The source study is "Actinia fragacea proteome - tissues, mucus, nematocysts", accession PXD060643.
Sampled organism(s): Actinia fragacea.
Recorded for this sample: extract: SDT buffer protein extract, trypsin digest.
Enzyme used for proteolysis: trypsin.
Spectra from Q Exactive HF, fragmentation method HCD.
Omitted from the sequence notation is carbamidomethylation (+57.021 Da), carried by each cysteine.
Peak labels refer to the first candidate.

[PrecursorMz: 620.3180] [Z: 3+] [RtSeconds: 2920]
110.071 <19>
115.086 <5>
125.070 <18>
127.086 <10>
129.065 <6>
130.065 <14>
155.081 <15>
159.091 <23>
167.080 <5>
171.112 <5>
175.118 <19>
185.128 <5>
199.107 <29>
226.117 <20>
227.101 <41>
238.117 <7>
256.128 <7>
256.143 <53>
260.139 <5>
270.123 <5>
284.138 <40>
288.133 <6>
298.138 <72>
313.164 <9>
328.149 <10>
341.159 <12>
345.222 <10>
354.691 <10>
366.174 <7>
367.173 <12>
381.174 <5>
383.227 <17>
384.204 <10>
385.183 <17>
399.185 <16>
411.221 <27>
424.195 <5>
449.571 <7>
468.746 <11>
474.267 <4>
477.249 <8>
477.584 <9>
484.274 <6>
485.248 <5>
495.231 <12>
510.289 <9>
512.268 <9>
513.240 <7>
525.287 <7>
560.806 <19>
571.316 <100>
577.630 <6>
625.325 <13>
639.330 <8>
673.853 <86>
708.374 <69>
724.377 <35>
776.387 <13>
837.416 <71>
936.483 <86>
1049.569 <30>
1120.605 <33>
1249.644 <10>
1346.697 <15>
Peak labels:
175.118 y1
345.222 y3
474.267 y4
571.316 y5
708.374 y6
354.691 y6^2+
837.416 y7
936.483 y8
468.746 y8^2+
1049.569 y9
525.287 y9^2+
1120.605 y10
560.806 y10^2+
1249.644 y11
625.325 y11^2+
1346.697 y12
673.853 y12^2+
724.377 y13^2+
577.630 y15^3+
129.065 b2
226.117 b3
513.240 b5
495.231 b5-18
485.248 a5
127.086 internal GP-28
155.081 internal GP
171.112 internal AV
185.128 internal AI
199.107 internal TP
227.101 internal PE
256.143 internal PW-28
260.139 internal WT-28
270.123 internal WT-18
284.138 internal PW
288.133 internal WT
298.138 internal PEA
328.149 internal TPE
341.159 internal GPW
366.174 internal VEH
367.173 internal PWT-18
385.183 internal PWT
399.185 internal TPEA
411.221 internal PEAI
510.289 internal PEAIV
639.330 internal PEAIVE
110.071 immonium H
159.091 immonium W
Possible identities: {"AGPWTPEAIVEHPEAVR": "almost certain, 99%"}
Modified residues: none
Monoisotopic mass: 1857.9373 Da
Precursor error: -2.8 ppm
Cleavages seen: 14 of 16
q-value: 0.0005
Residues the ladder does not order: A1-G2, A15-V16